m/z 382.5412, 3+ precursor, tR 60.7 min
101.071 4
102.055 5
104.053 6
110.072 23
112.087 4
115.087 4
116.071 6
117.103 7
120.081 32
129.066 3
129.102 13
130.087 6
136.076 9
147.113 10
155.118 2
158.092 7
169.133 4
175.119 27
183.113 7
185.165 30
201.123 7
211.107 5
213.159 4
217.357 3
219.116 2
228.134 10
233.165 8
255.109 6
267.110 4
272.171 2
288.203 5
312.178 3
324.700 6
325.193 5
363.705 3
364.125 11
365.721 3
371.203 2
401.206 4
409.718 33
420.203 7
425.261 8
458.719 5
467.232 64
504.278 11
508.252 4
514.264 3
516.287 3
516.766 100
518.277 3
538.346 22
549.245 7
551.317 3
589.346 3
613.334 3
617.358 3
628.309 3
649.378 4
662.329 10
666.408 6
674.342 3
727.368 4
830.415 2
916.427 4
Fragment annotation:
mz,ion
175.119,y1 +R
420.203,y3 +NM
549.245,y4 +E
662.329,y5 +L
409.718,y6++ +R
467.232,y7++ +D
516.766,y8++ +V
213.159,b2 +LV
158.092,y1-NH3
401.206,y6-NH3++
916.427,y7-NH3
458.719,y7-NH3++
508.252,y8-NH3++
185.165,a2
371.203,int(VDR)
514.264,int(DRLE)
102.055,imm E
104.053,imm M
112.087,imm R-NH3
Best hit: LVDRLENMR
Probability correct: 99%
Other candidates: none
Formula: C47H84N16O15S; Monoisotopic mass: 1144.6023 Da; Matched intensity: 53%; Backbone bonds with an ion: 7 of 8; Protein: Rabphilin-3A (RPH3A, Q9Y2J0); Protein positions: 79-87; Order not fixed by the main ion series: N7-M8

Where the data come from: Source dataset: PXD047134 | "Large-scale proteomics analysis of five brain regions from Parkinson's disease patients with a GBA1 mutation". organism=Homo sapiens. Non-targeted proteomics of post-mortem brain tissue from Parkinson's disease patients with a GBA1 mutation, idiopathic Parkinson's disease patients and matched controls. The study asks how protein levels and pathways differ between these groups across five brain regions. Sample conditions: material: brain tissue; clinical group: idiopathic Parkinson's disease. Proteolytic enzyme: trypsin. Spectra from Q Exactive HF, fragmentation method HCD.